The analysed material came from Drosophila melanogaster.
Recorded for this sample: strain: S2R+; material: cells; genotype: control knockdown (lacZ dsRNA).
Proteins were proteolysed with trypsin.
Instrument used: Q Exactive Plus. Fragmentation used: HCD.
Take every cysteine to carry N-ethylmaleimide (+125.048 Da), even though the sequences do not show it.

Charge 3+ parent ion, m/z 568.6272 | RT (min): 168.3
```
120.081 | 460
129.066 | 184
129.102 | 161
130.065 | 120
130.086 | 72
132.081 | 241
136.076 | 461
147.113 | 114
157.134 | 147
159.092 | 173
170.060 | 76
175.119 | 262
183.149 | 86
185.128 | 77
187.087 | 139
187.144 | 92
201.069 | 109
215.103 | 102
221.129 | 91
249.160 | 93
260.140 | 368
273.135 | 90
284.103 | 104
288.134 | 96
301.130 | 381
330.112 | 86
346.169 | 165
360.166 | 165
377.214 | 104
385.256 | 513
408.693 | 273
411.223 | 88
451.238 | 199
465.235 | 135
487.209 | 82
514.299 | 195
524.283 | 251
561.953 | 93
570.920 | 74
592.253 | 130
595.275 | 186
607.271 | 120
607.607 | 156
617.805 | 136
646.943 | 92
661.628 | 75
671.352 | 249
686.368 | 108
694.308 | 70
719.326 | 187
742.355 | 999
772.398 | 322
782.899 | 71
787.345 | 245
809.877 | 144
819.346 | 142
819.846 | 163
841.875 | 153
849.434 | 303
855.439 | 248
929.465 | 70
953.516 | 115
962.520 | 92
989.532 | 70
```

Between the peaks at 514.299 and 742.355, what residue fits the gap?
Observed 228.056, residue mass 228.057, matched to cysteine (C) with N-ethylmaleimide.

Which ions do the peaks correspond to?
175.119 (y1 +R) | 385.256 (y3 +PL) | 514.299 (y4 +E) | 742.355 (y5 +C) | 855.439 (y6 +L) | 215.103 (b2 +VD) | 686.368 (b6) | 849.434 (b7 +Y) | 962.520 (b8 +L) | 136.076 (immonium Y)

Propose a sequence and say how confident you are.
* VDKITEYLCEPLR | firm
Probable co-eluting peptide: HDRFYPLTFFTTR [z=3] - 377.214 (y3) | 524.283 (y4) | 671.352 (y5) | 719.326 (b5) | 772.398 (y6) | 929.465 (b7)